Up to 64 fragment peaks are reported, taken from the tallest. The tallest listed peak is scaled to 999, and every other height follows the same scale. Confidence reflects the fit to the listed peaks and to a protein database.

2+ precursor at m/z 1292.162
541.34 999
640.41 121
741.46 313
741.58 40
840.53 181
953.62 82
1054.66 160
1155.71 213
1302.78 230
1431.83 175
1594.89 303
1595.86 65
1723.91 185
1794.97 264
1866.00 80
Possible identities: {"LTGTESEAAEYEFTTLVTVPGVIR": "firm"}
PTMs: none | Formula: C115H183N27O40 | Bonds covered: 13 of 23 | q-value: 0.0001 | Neutral mass: 2582.309 Da
Peak annotations:
- 541.34: y(5)
- 640.41: y(6)
- 741.46: y(7)
- 840.53: y(8)
- 953.62: y(9)
- 1054.66: y(10)
- 1155.71: y(11)
- 1302.78: y(12)
- 1431.83: y(13)
- 1594.89: y(14)
- 1723.91: y(15)
- 1794.97: y(16)
- 1866.00: y(17)

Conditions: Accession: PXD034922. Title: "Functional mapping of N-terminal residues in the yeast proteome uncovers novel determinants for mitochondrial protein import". The sample originates from Saccharomyces cerevisiae. Sample details: strain: BY4741; material: cells; genotype: ARD1-protein A tagged; treatment: bait Ard1p (NatA); extract: IgG affinity purification of translating ribosomes (sel-TRAP). Digested with trypsin. MS2 spectra: HCD, acquired on Q Exactive.